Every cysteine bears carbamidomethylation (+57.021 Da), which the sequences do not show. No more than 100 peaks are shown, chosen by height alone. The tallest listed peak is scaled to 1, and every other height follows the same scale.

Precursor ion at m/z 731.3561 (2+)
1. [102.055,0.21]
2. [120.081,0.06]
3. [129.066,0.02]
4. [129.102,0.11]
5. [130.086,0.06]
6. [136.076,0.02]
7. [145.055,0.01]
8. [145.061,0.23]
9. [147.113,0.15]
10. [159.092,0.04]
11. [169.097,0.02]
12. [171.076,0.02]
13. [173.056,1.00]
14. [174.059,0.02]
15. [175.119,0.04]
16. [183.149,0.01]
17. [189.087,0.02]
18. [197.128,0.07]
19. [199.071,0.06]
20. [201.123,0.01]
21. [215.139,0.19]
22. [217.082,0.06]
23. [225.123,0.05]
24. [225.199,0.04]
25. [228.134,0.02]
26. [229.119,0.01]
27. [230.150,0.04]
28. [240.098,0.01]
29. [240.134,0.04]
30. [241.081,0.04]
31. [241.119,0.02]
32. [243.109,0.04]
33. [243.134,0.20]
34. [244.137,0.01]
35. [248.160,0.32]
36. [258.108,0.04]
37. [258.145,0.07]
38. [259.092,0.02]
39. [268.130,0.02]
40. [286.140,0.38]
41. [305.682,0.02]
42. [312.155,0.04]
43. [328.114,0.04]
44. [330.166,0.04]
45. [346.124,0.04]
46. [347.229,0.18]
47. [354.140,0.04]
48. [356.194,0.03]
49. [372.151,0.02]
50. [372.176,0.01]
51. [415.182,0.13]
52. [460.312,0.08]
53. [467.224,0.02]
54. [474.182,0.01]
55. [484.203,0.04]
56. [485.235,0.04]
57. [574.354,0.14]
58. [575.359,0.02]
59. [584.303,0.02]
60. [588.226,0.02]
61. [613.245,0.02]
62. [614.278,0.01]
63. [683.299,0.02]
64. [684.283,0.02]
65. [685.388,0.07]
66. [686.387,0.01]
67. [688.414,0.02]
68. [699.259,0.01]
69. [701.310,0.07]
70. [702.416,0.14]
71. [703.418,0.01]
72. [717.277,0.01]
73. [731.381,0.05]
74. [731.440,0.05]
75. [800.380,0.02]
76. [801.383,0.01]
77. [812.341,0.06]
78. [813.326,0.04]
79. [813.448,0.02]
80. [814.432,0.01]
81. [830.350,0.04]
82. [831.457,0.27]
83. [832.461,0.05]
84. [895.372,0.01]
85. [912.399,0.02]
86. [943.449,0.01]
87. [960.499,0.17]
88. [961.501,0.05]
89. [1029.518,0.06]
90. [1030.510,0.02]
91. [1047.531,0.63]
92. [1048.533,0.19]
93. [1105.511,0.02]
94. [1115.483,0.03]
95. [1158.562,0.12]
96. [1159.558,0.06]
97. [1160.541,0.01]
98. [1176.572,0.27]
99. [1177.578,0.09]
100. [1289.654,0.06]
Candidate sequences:
#1 [Carbamyl]-EIESEEQNLVTK [90%]
Calculated monoisotopic mass: 1460.6995 Da; Precursor error: -1.2 ppm; Share of listed intensity explained: 86%; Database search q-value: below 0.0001; Neutral mass: 1460.698 Da
Explained peaks:
147.113 → y1
248.160 → y2
347.229 → y3
460.312 → y4
574.354 → y5
702.416 → y6
831.457 → y7
960.499 → y8
1047.531 → y9
1176.572 → y10
1289.654 → y11
173.056 → b1
286.140 → b2
415.182 → b3
1115.483 → b9
129.102 → y1-18
130.086 → y1-17
230.150 → y2-18
685.388 → y6-17
813.448 → y7-18
814.432 → y7-17
1029.518 → y9-18
1158.562 → y10-18
268.130 → b2-18
484.203 → b4-18
613.245 → b5-18
145.061 → a1
258.145 → a2
189.087 → int(ES-28)
199.071 → int(ES-18)
201.123 → int(VT)
215.139 → int(IE-28)
217.082 → int(ES)
225.123 → int(IE-18)
228.134 → int(NL)
240.098 → int(EQ-18)
241.081 → int(EE-18)
243.109 → int(QN)
243.134 → int(IE)
258.108 → int(EQ)
259.092 → int(EE)
312.155 → int(IES-18)
328.114 → int(ESE-18)
330.166 → int(IES)
346.124 → int(ESE)
354.140 → int(EQN-18)
356.194 → int(QNL)
372.151 → int(EQN)
474.182 → int(SEEQ)
485.235 → int(EQNL)
102.055 → imm(E)
174.059 → b1 M+1
244.137 → int(IE) M+1
575.359 → y5 M+1
686.387 → y6-17 M+1
703.418 → y6 M+1
832.461 → y7 M+1
961.501 → y8 M+1
1048.533 → y9 M+1
1159.558 → y10-18 M+1
1177.578 → y10 M+1

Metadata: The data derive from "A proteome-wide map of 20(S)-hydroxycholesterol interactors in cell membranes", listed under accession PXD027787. The sample was prepared from Mus musculus. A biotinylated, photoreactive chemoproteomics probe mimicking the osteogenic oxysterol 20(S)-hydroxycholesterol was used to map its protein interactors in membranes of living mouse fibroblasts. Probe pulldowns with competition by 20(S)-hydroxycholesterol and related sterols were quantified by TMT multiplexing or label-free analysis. The sample: strain: NIH3T3; material: cell lysate; extract: biotinylated 20(S)-hydroxycholesterol probe pulldown. Digestion was done with trypsin. Frag. method: HCD.